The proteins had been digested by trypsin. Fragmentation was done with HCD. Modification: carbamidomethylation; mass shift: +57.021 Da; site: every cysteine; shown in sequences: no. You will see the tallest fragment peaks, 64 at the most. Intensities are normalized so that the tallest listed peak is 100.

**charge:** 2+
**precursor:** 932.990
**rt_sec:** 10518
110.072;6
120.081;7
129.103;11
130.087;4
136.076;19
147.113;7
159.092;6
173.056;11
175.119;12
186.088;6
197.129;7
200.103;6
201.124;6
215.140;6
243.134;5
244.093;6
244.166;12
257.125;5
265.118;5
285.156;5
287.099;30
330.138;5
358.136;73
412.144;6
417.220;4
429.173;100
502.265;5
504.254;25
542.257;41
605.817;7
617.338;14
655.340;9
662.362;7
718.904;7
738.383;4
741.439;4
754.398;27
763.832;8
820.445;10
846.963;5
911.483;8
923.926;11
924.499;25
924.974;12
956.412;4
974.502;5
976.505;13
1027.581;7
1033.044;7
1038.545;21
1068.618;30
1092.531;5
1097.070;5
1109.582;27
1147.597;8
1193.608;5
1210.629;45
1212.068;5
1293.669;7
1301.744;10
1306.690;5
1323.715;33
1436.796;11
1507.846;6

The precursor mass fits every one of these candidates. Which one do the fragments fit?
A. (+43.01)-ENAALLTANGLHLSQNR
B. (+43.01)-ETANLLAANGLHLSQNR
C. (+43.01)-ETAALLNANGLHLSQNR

Chosen: A ((+43.01)-ENAALLTANGLHLSQNR).

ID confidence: very strong, 99%
Fragment matches:
ion	m/z
y1	175.119
y3	417.220
y4	504.254
y5	617.338
y6	754.398
y8	924.499
y9	1038.545
y10	1109.582
y11	1210.629
y11(2+)	605.817
y12	1323.715
y12(2+)	662.362
y13	1436.796
y13(2+)	718.904
y14	1507.846
y16(2+)	846.963
b1	173.056
b2	287.099
b3	358.136
b4	429.173
b5	542.257
b6	655.340
y11-NH3	1193.608
y12-NH3	1306.690
b4-NH3	412.144
b7-H2O	738.383
a3	330.138
int NA	186.088
int LT-H2O	197.129
int LS	201.124
int LT	215.140
int NAA	257.125
int NGL	285.156
imm(H)	110.072